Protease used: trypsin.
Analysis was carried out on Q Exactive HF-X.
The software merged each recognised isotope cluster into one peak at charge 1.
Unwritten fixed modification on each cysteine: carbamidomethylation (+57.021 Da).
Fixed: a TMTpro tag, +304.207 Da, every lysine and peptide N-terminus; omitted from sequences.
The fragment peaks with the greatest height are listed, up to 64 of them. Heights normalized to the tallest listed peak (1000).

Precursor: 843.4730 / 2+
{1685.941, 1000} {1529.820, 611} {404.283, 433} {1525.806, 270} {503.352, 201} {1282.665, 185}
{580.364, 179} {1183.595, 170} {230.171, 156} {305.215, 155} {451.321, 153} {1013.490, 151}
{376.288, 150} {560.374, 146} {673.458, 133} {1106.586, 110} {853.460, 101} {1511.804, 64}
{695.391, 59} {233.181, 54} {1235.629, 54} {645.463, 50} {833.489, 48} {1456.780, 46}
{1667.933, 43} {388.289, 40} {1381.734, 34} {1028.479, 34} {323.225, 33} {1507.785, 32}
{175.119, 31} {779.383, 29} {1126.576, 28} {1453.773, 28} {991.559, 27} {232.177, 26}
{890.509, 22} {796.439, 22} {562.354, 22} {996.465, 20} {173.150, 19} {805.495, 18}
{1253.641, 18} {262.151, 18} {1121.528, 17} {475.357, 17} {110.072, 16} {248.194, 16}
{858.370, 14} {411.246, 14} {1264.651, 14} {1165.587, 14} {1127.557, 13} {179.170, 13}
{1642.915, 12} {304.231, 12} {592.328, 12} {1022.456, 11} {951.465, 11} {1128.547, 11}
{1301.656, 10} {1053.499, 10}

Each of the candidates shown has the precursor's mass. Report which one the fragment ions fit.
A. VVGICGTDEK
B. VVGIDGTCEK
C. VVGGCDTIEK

Option A.

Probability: 99%
Peak identities:
m/z 305.215: intact tag
m/z 376.288: a1+
m/z 404.283: b1+
m/z 451.321: y1+
m/z 475.357: a2+
m/z 503.352: b2+
m/z 560.374: b3+
m/z 562.354: y2-H2O+
m/z 580.364: y2+
m/z 645.463: a4+
m/z 673.458: b4+
m/z 695.391: y3+
m/z 796.439: y4+
m/z 805.495: a5+
m/z 833.489: b5+
m/z 853.460: y5+
m/z 890.509: b6+
m/z 991.559: b7+
m/z 996.465: y6-NH3+
m/z 1013.490: y6+
m/z 1106.586: b8+
m/z 1126.576: y7+
m/z 1165.587: y8-H2O+
m/z 1183.595: y8+
m/z 1235.629: b9+
m/z 1264.651: y9-H2O+
m/z 1282.665: y9+
m/z 1685.941: prec+